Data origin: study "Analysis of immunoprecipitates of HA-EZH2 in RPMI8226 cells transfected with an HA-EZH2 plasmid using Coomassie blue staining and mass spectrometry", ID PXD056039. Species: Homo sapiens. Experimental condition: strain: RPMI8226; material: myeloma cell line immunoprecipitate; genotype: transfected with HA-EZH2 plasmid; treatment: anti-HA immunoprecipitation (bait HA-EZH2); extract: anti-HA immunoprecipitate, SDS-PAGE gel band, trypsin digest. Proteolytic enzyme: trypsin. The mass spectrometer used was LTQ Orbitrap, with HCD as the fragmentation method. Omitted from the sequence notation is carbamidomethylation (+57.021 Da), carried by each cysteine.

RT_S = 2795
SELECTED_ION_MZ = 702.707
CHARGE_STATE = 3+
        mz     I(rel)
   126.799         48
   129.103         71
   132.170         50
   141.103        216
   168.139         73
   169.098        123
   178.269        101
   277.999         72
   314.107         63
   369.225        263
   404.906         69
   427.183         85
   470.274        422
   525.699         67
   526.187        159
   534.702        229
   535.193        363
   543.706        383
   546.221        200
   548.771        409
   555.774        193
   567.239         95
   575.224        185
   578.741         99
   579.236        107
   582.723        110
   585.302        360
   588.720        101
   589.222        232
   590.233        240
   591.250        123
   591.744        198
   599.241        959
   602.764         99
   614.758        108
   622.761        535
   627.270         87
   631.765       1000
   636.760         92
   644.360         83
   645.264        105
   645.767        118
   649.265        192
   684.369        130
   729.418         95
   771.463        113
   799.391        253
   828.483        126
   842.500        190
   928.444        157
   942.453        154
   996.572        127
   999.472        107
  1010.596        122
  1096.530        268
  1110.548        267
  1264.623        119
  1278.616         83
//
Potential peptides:
1. VKE(+14.02)SSIIAPAPAEDVDTPPR | leaning
2. VK(+14.02)ESSIIAPAPAEDVDTPPR | doubtful
Too few site-determining ions to place the modification firmly.
Protein match: Histone-lysine N-methyltransferase EZH2 (EZH2, Q15910)
Location: 471-490
Organism: Homo sapiens
Measured neutral mass: 2105.099 Da
What each peak is for the first candidate:
* 369.23 = y3
* 470.27 = y4
* 585.30 = y5
* 684.37 = y6
* 799.39 = y7
* 928.44 = y8
* 999.47 = y9
* 1096.53 = y10
* 548.77 = y10^2
* 1264.62 = y12
* 771.46 = b7
* 842.50 = b8
* 1010.60 = b10